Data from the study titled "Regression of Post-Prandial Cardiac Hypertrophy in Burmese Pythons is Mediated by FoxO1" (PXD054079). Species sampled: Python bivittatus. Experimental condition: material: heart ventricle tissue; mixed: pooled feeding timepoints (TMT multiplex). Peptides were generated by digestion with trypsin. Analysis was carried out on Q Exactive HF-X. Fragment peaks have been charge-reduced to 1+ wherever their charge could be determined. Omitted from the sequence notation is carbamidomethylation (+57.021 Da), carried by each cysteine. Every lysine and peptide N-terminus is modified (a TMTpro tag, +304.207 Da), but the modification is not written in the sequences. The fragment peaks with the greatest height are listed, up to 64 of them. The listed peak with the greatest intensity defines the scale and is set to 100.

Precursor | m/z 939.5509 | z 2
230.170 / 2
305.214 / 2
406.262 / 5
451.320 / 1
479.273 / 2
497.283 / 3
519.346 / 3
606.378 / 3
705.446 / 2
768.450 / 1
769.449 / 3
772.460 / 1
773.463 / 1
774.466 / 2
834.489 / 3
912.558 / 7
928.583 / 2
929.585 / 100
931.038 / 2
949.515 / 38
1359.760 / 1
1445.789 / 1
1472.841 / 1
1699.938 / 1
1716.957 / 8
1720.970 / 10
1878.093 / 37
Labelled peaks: 305.21 is whole tag | 406.26 is b1 | 451.32 is y1 | 479.27 is int(PPQR) | 519.35 is b2 | 606.38 is b3 | 705.45 is b4 | 834.49 is b5 | 912.56 is y5-NH3 | 929.59 is y5 | 931.04 is p-NH3^2 | 949.52 is b6 | 1359.76 is y9 | 1472.84 is y10 | 1878.09 is p
Top hit: TLSVEDPPQRK 99%
Formula: C70[13C]14H142N18[15N]4O25
Calculated monoisotopic mass: 1877.0868 Da
Precursor mass error: +0.3 ppm
Matched intensity: 85%
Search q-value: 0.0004
Protein: Electron transfer flavoprotein subunit beta (ETFB, A0A9F2WDY6)
Residues: 226-236
Organism: Python bivittatus
Neutral mass: 1877.087 Da